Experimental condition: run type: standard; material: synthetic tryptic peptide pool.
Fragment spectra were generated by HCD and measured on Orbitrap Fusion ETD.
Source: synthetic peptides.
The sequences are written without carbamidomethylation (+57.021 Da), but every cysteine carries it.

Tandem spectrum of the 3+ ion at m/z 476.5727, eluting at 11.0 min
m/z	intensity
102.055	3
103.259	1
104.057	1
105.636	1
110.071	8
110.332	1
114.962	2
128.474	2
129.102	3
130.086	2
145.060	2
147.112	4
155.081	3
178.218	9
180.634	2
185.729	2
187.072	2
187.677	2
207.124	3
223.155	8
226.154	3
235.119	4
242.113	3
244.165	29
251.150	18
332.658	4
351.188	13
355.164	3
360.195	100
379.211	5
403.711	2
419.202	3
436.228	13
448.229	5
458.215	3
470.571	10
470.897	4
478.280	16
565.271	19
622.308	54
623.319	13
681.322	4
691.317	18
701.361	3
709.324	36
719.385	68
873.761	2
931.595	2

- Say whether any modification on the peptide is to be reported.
  No, none to report.

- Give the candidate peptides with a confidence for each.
  HLQGEGSPGSPHPK (very high, 99%)

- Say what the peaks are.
  102.055 [immonium E], 110.071 [immonium H], 129.102 [y1-H2O], 130.086 [y1-NH3], 145.060 [internal GS], 147.112 [y1], 155.081 [internal PG], 187.072 [internal GE], 207.124 [internal PH-CO], 223.155 [a2], 226.154 [y2-H2O], 235.119 [internal PH], 242.113 [internal GSP], 244.165 [y2], 251.150 [b2], 351.188 [y7-H2O++], 355.164 [b7++], 360.195 [y7++], 379.211 [b3], 403.711 [y8++], 419.202 [b4-NH3], 436.228 [b4], 470.571 [p-H2O+++], 470.897 [p-NH3+++], 478.280 [y4], 565.271 [b5], 691.317 [b7-H2O], 701.361 [y7-H2O], 709.324 [b7], 719.385 [y7]

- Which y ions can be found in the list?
  y1, y2, y4, y7 and y8.